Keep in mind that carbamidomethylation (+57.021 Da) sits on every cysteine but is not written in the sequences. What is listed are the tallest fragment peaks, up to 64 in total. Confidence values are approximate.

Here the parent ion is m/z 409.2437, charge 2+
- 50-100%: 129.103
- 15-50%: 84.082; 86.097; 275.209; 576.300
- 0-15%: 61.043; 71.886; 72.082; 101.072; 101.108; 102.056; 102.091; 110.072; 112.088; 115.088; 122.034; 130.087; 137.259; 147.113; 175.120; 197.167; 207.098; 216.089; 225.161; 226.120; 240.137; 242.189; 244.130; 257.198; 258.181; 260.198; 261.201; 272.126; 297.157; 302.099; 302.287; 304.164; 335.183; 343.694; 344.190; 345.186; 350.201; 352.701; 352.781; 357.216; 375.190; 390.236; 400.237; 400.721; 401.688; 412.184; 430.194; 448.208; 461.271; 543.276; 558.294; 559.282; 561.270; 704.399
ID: IKDADKK
P(correct): 99%
Also possible: -
PTMs: none
Chemical formula: C35H64N10O12
Theoretical neutral mass: 816.4705 Da
Mass error: +2.8 ppm
Matched intensity: 82%
Cleavages seen: 6 of 6
Protein match: MRPL25 domain-containing protein (Esi_0058_0050, D7G4S4)
Order not shown by the fragments: none
Fragment assignments: 84.082 = imm. K-17 | 86.097 = imm. L/I | 101.108 = imm. K | 129.103 = y1-18 | 130.087 = y1-17 | 147.113 = y1 | 225.161 = b2-17 | 242.189 = b2 | 244.130 = internal KD | 257.198 = y2-18 | 258.181 = y2-17 | 275.209 = y2 | 302.099 = internal DAD | 343.694 = y6-18(2+) | 344.190 = y6-17(2+) | 352.701 = y6(2+) | 357.216 = b3 | 390.236 = y3 | 400.237 = precursor-18(2+) | 430.194 = internal KDAD | 461.271 = y4 | 543.276 = b5 | 558.294 = y5-18 | 559.282 = y5-17 | 576.300 = y5 | 704.399 = y6

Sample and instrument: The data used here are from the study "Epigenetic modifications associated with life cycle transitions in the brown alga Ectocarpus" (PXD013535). Sample from Ectocarpus siliculosus. Sample details: strain: Ec32; material: histones from isolated nuclei; extract: acid-extracted histones, SDS-PAGE gel band, protease digest. Protease: trypsin. For these measurements the instrument was Q Exactive HF-X and fragmentation was done by HCD.